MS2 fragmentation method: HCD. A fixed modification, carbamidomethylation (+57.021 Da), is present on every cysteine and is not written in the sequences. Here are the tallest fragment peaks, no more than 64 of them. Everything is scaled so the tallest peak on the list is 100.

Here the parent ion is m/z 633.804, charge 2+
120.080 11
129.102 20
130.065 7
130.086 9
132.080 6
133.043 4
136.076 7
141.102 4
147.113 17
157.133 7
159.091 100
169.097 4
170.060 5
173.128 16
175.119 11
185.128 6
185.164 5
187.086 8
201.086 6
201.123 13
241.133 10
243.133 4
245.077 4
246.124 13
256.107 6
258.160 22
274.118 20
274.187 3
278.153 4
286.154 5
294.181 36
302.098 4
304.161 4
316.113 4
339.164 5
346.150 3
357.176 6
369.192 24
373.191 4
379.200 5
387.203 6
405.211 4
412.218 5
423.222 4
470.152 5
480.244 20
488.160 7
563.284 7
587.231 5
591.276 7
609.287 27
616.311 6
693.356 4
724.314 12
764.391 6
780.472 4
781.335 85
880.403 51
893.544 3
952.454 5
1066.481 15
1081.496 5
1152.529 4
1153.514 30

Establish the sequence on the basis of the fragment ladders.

The neutral mass is 1265.593 Da for the 2+ precursor at m/z 633.804.

y series, read from the C-terminus, beginning at water plus a proton (19.018):
y1 147.113: +128.095 = K
y2 294.181: +147.068 = F
y3 423.222: +129.041 = E
y4 480.244: +57.022 = G
y5 609.287: +129.043 = E
y6 724.314: +115.027 = D
y7 781.335: +57.021 = G
y8 880.403: +99.068 = V
y9 1066.481: +186.078 = W
y10 1153.514: +87.033 = S
Interval from the last y ion to the full peptide (MH+): 113.09 = L/I

Here is the b series, read from the N-terminus and starting from a proton (1.007):
b2 201.123: +200.116 = maybe L/I + S, or T + V; order not shown
b3 387.203: +186.080 = W

Spectrum assigned to ISWVGDEGEFK (calc. 1265.593 Da). Telling L from I takes more than these masses.

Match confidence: near certain
Fragment matches:
m/z 120.080: imm(F)
m/z 129.102: y1-18
m/z 130.086: y1-17
m/z 147.113: y1
m/z 159.091: imm(W)
m/z 173.128: a2
m/z 201.123: b2
m/z 245.077: int DE
m/z 246.124: int SW-28
m/z 256.107: int SW-18
m/z 258.160: int WV-28
m/z 274.118: int SW
m/z 286.154: int WV
m/z 294.181: y2
m/z 302.098: int GDE
m/z 316.113: int EGE
m/z 369.192: b3-18
m/z 387.203: b3
m/z 405.211: y3-18
m/z 423.222: y3
m/z 480.244: y4
m/z 591.276: y5-18
m/z 609.287: y5
m/z 724.314: y6
m/z 781.335: y7
m/z 880.403: y8
m/z 1066.481: y9
m/z 1153.514: y10